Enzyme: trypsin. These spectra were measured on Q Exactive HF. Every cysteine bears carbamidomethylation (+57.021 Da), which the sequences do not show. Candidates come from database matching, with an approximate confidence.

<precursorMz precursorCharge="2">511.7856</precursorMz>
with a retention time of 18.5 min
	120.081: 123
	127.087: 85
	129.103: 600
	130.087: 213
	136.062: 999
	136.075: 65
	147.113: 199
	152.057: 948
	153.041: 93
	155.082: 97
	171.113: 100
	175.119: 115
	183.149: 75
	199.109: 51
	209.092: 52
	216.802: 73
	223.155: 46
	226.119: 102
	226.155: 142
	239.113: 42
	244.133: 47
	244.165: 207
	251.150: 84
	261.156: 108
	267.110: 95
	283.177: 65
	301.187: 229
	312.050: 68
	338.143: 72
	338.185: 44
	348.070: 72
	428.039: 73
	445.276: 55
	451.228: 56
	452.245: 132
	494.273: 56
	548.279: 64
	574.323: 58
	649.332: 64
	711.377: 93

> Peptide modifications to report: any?
Modifications to report: none.

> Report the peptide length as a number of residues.
Length: 9 residues.

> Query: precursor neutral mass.
Applying (m/z − 1.00728) × 2 yields 1021.557 Da.

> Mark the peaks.
mz,ion
147.113,y1 +K
261.156,y2 +N
445.276,y4 +AI
574.323,y5 +E
711.377,y6 +H
199.109,b2 +TP
649.332,b6
129.103,y1-H2O
130.087,y1-NH3
244.133,y2-NH3
171.113,a2

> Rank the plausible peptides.
TPLHEAINK
Confidence: 99%
Close rivals: n/a

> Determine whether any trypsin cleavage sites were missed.
Missed sites: 0.

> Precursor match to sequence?
With a calculated m/z of 511.7851, the error comes to +1.0 ppm.

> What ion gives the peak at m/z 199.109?
m/z 199.109 is identified as b2, representing the first 2 residues (TP), charge 1+.